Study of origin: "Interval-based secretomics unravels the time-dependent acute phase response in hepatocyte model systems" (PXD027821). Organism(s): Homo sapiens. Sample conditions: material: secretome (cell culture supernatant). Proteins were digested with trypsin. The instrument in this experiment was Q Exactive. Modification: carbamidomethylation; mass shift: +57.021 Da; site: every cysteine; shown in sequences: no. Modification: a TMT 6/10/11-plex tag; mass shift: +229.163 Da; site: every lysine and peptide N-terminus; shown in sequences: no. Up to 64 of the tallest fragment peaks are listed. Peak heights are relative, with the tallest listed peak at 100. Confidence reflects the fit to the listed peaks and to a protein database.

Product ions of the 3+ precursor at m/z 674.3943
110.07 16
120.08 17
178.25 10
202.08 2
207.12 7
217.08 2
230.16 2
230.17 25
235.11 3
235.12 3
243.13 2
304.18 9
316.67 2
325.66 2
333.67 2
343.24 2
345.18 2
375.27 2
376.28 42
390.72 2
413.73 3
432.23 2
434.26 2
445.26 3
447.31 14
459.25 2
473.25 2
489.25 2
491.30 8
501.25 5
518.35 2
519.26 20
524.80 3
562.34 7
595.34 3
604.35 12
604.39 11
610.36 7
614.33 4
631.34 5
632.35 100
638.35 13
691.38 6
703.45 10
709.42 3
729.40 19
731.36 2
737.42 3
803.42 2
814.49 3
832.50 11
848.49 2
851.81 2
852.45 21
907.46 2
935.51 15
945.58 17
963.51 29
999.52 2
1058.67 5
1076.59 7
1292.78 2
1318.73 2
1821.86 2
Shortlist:
#1 DSSLPPHILEVIDK (high)
PTMs: only the fixed ones
Elemental formula: C86[13C]8H155N19[15N]2O27
Calculated mass: 2020.1610 Da
Precursor error: +0.0 ppm
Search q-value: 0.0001
Neutral mass: 2020.161 Da
Explained peaks: 632.35 [b4] | 376.28 [y1] | 963.51 [b7] | 230.17 [intact tag] | 519.26 [b3] | 729.40 [b5] | 945.58 [y6] | 110.07 [immonium H] | 935.51 [a7] | 604.35 [a4] | 832.50 [y5] | 604.39 [y3] | 703.45 [y4] | 491.30 [y2] | 207.12 [int(PH-CO)] | 1076.59 [b8] | 1058.67 [y7] | 501.25 [b3-H2O] | 614.33 [b4-H2O] | 595.34 [b9^2] | 235.12 [int(PH)] | 814.49 [y5-H2O] | 445.26 [int(LPPH)] | 473.25 [b7-H2O^2] | 1292.78 [y9] | 243.13 [int(LE)] | 432.23 [b2] | 1318.73 [b10]